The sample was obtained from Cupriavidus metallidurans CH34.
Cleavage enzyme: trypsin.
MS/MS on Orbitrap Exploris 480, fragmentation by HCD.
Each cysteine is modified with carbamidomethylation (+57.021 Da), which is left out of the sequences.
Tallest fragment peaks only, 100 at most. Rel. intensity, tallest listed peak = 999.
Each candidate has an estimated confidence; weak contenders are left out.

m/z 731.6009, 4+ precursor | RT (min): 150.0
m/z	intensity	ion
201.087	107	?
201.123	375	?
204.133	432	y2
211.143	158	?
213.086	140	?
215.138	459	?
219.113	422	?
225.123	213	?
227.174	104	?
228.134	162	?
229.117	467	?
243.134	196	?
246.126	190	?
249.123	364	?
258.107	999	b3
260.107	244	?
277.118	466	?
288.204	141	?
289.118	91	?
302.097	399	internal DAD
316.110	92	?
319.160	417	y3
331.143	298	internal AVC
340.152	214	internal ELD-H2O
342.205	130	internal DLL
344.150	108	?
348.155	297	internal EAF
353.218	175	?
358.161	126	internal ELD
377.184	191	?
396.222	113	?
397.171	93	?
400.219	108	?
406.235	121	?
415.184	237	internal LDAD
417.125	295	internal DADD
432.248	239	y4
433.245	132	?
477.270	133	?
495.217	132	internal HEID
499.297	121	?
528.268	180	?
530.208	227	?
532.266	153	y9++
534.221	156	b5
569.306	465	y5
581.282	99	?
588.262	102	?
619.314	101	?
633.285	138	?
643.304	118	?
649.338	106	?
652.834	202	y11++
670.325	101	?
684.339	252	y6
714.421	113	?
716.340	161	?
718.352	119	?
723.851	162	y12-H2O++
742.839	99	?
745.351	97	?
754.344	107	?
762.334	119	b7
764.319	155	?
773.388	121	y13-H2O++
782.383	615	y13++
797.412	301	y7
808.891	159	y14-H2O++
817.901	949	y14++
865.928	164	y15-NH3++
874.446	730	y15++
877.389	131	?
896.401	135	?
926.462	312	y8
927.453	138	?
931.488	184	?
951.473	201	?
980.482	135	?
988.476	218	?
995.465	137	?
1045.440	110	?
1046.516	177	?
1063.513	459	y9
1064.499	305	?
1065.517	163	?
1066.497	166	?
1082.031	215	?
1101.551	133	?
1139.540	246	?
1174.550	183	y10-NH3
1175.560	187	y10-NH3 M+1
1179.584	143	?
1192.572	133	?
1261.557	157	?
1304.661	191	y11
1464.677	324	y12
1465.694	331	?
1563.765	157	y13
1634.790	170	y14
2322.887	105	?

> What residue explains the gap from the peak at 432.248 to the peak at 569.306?
The gap amounts to 137.058; the matching residue is histidine (H) at residue mass 137.059.

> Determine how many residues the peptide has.
26 residues.

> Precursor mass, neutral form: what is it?
Multiplying (m/z − 1.00728) by 4 gives a neutral mass of 2922.374 Da.

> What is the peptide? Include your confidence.
GEAFELDADDLLAVCIQHEIDHLDGK
Est. probability: 99%